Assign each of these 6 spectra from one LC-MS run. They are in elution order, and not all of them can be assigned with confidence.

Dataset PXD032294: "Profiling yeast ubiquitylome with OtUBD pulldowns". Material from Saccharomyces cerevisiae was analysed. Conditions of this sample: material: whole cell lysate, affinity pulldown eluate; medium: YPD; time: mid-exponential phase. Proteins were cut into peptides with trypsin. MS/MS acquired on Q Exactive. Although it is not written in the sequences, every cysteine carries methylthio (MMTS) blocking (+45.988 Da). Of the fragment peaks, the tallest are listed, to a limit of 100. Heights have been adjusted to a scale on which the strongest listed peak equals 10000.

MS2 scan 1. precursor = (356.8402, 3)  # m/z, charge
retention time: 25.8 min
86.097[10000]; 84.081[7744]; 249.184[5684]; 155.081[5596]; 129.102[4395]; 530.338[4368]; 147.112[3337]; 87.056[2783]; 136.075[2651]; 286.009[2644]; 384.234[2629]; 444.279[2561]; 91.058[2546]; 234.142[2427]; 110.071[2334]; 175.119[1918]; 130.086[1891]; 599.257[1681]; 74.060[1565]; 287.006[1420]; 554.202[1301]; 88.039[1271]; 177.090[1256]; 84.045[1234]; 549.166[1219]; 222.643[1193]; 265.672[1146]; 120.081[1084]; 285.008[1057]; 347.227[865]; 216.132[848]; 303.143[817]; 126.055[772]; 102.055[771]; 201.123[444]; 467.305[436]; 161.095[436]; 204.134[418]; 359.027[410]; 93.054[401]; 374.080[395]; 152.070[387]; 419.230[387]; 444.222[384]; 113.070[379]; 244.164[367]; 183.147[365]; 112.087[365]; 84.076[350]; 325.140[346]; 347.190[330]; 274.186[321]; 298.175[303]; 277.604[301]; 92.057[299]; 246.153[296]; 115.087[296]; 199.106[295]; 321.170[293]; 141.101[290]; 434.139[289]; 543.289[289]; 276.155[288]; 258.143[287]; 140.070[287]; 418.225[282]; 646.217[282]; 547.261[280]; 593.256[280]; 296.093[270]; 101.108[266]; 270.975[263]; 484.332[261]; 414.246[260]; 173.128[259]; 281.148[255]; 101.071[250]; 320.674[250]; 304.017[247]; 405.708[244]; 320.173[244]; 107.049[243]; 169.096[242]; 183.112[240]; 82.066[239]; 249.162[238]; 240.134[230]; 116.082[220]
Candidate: NSGHNDPLSK (prob. 75%) or another sequence or form (prob. 25%)
Precursor neutral mass: 1067.499 Da
Peak assignments:
m/z 74.060: y1++
m/z 84.081: Imm-K-NH3
m/z 86.097: Imm-L/I
m/z 87.056: a1
m/z 88.039: Imm-D
m/z 101.108: Imm-K
m/z 110.071: Imm-H
m/z 129.102: y1-H2O
m/z 130.086: y1-NH3
m/z 147.112: y1
m/z 216.132: y2-H2O
m/z 222.643: y4++
m/z 234.142: y2
m/z 298.175: int(PLS)
m/z 347.227: y3
m/z 405.708: y7++
m/z 444.279: y4

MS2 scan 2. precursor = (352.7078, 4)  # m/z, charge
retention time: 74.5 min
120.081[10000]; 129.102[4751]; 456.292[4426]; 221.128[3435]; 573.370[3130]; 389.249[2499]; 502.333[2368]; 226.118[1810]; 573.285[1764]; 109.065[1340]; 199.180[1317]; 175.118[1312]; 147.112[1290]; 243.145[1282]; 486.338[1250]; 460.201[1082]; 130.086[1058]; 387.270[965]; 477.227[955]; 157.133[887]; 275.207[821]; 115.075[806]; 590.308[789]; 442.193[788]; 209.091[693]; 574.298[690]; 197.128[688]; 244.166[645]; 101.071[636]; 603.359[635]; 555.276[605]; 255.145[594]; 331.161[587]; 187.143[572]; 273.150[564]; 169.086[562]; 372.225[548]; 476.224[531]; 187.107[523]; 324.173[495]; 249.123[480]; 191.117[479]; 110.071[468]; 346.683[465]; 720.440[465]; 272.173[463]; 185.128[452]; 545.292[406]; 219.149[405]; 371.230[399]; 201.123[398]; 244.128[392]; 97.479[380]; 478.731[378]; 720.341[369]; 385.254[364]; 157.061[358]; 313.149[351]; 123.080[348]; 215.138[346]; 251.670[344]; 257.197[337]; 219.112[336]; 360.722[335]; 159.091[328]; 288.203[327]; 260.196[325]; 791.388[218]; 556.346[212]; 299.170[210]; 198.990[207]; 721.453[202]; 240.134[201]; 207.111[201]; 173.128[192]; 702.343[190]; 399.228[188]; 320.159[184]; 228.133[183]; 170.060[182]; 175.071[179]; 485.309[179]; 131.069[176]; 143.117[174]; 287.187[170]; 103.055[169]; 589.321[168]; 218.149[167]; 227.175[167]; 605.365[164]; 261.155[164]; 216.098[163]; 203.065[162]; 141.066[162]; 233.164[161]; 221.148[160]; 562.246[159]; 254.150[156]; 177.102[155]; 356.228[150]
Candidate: M[Oxidation]GGILSLFAIITR (prob. 45%) or another sequence or form (prob. 55%)
Precursor neutral mass: 1406.802 Da
Peak assignments:
m/z 120.081: Imm-F
m/z 141.066: b2-CH4SO
m/z 175.118: y1
m/z 228.133: int(GGI)
m/z 251.670: y4++
m/z 287.187: y5++
m/z 360.722: y6++
m/z 371.230: int(GILS)
m/z 372.225: y3-NH3
m/z 389.249: y3
m/z 485.309: y4-NH3
m/z 502.333: y4
m/z 556.346: y5-NH3
m/z 573.370: y5
m/z 720.440: y6

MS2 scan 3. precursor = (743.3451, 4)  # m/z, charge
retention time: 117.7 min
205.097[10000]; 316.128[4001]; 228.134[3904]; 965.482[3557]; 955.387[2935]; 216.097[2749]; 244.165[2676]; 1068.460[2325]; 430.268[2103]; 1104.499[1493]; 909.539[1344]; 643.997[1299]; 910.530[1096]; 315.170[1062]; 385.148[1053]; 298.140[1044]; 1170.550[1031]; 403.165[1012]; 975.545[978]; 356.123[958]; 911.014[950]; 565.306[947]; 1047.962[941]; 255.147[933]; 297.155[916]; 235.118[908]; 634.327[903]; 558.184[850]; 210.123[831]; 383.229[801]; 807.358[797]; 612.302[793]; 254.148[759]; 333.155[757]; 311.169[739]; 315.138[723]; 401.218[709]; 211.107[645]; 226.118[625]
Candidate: unknown
Precursor neutral mass: 2969.351 Da

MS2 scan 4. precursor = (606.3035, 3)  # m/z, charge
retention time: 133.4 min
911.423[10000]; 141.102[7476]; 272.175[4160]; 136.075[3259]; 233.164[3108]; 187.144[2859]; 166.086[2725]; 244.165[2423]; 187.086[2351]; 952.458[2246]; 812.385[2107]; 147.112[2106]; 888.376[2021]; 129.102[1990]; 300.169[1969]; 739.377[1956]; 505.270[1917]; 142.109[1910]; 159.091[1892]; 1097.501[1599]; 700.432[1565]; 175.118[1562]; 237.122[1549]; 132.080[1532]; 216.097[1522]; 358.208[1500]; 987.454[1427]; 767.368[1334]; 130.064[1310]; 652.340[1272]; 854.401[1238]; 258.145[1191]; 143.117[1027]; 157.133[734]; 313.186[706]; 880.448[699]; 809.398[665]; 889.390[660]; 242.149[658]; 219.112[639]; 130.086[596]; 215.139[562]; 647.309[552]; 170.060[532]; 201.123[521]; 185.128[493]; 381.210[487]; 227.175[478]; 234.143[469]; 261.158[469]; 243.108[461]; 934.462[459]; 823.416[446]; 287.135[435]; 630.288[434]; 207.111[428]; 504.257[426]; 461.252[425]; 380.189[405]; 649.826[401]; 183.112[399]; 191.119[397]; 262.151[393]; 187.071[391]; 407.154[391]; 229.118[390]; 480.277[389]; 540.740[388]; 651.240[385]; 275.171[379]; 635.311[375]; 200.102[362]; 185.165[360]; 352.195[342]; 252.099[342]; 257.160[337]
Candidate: unknown
Precursor neutral mass: 1815.889 Da

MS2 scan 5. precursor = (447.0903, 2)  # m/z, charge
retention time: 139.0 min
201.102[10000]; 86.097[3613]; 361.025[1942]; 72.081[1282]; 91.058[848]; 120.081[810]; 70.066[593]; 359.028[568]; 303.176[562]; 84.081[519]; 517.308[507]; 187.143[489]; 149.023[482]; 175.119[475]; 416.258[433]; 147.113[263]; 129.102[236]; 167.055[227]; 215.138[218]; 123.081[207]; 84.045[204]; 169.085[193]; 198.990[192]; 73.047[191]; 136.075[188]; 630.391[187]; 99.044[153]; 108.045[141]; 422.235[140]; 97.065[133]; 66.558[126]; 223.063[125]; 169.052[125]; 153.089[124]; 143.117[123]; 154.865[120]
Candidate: no confident match
Precursor neutral mass: 892.166 Da

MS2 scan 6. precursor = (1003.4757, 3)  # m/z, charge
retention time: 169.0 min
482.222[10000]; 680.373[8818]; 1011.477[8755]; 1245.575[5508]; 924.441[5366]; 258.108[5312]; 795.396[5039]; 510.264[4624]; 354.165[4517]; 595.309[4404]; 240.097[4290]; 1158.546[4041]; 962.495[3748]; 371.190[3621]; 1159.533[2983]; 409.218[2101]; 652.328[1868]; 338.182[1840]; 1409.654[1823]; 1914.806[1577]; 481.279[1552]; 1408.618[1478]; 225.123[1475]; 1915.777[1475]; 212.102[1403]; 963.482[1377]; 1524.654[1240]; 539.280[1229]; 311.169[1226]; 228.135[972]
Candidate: no confident match
Precursor neutral mass: 3007.405 Da